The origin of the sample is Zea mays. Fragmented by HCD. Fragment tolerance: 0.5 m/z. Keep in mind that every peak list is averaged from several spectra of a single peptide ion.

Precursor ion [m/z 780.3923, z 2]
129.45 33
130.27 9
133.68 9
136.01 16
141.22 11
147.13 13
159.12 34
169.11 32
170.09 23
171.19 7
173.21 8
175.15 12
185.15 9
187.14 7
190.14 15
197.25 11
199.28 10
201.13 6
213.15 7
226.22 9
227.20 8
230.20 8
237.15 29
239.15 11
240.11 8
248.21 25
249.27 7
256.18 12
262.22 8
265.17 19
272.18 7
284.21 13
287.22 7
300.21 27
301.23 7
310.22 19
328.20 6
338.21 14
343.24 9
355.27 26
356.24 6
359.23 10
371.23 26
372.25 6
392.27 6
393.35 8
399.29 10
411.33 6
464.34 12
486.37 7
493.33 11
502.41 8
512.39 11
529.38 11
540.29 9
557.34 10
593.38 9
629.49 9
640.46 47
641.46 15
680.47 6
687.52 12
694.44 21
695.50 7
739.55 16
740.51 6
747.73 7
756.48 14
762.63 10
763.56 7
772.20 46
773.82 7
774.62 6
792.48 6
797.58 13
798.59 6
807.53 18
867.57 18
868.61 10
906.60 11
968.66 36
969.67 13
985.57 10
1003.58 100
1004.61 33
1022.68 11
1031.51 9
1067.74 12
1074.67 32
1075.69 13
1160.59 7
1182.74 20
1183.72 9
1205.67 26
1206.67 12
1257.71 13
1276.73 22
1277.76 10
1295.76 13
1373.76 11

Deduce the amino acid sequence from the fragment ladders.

Converting the precursor at m/z 780.3923 (2+) to neutral mass gives 1558.770 Da.

y series read C-terminus first; origin at water plus a proton (19.018):
y1 147.13: +128.11 = K/Q
y2 248.21: +101.08 = T
y4 464.34: +216.13 = a gap that fits C + L/I, or D + T, or E + S (order open)
y5 593.38: +129.04 = E
y6 694.44: +101.06 = T
y7 807.53: +113.09 = L/I
y8 906.60: +99.07 = V
y9 1003.58: +96.98 = P
y10 1074.67: +71.09 = A
y11 1205.67: +131.00 = M
y12 1276.73: +71.06 = A
y13 1373.76: +97.03 = P
From: last y ion; to: whole peptide (MH+); difference: 186.02 = W

b ions: N-terminus first, starting mass one proton (1.007):
b2 284.21: +283.20 = a gap that fits P + W (order open)
b3 355.27: +71.06 = A
b4 486.37: +131.10 = M
b5 557.34: +70.97 = A

Combined: WPAMAPVLTE[gap 216.13]T(K/Q). These steps give only the mass of each gap. Each L may be isoleucine.

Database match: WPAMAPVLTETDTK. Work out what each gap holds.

TD weighs 216.075, for the gap of 216.13.
Calculated mass 1558.770 Da; observed 1558.770 Da.

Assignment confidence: high, 99%
Peak labels: 147.13 = y1; 248.21 = y2; 464.34 = y4; 593.38 = y5; 694.44 = y6; 807.53 = y7; 906.60 = y8; 1003.58 = y9; 502.41 = y9++; 1074.67 = y10; 1205.67 = y11; 1276.73 = y12; 1373.76 = y13; 687.52 = y13++; 284.21 = b2; 355.27 = b3; 486.37 = b4; 557.34 = b5; 230.20 = y2-H2O; 985.57 = y9-H2O; 256.18 = a2; 529.38 = a5; 356.24 = b3 isotope; 695.50 = y6 isotope; 1004.61 = y9 isotope; 1075.69 = y10 isotope; 1206.67 = y11 isotope; 1277.76 = y12 isotope